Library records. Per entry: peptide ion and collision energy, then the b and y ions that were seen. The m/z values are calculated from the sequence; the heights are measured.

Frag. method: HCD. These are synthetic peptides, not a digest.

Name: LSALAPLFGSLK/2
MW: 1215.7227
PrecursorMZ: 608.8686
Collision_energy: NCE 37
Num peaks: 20
147.113 8 y1
201.123 22 b2
260.197 6 y2
272.160 62 b3
347.229 12 y3
381.231 17 y7++
385.245 5 b4
404.250 32 y4
416.750 1 y8++
551.319 47 y5
552.327 11 y11++
553.334 1 b6
664.403 12 y6
761.456 100 y7
832.493 41 y8
870.508 1 b9
945.577 10 y9
957.540 1 b10
1016.614 9 y10
1103.646 7 y11

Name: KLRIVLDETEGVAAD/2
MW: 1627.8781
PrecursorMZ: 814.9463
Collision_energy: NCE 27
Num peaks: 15
205.082 10 y2
276.119 17 y3
375.187 9 y4
432.209 11 y5
599.346 15 b10++
610.440 16 b5
627.856 88 b11++
677.390 100 b12++
712.909 95 b13++
723.524 8 b6
748.428 72 b14++
838.551 19 b7
1197.684 21 b10
1254.705 20 b11
1353.774 17 b12

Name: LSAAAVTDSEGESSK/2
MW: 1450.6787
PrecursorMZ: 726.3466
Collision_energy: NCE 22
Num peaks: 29
147.113 2 y1
201.123 9 b2
234.145 3 y2
272.160 11 b3
321.177 9 y3
343.198 23 b4
414.235 34 b5
450.219 2 y4
507.241 9 y5
513.303 35 b6
519.733 1 y10++
555.251 2 y11++
590.770 3 y12++
614.351 6 b7
626.289 13 y13++
636.284 4 y6
669.805 4 y14++
723.316 13 y7
729.378 5 b8
838.342 27 y8
939.390 100 y9
945.452 2 b10
1002.474 2 b11
1038.459 61 y10
1109.496 41 y11
1131.516 4 b12
1180.533 16 y12
1251.570 9 y13
1338.602 3 y14

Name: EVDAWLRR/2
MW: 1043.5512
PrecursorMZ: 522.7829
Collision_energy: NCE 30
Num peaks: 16
175.119 24 y1
229.118 4 b2
315.695 3 y4++
331.220 2 y2
344.145 3 b3
351.214 100 y5++
408.727 10 y6++
415.182 2 b4
444.304 4 y3
458.262 24 y7++
601.262 1 b5
630.383 4 y4
701.421 2 y5
714.346 1 b6
816.448 5 y6
870.447 11 b7

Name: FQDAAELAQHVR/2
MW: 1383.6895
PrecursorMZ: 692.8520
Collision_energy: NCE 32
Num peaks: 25
175.119 18 y1
274.187 13 y2
276.134 56 b2
362.217 2 y6++
391.161 44 b3
411.246 22 y3
426.738 1 y7++
462.198 6 b4
462.257 9 y8++
497.775 6 y9++
533.235 4 b5
539.305 23 y4
555.289 9 y10++
610.342 55 y5
619.318 10 y11++
662.278 4 b6
723.426 46 y6
775.362 1 b7
846.399 1 b8
852.469 54 y7
923.506 55 y8
994.543 38 y9
1109.570 100 y10
1210.585 3 b11
1237.628 3 y11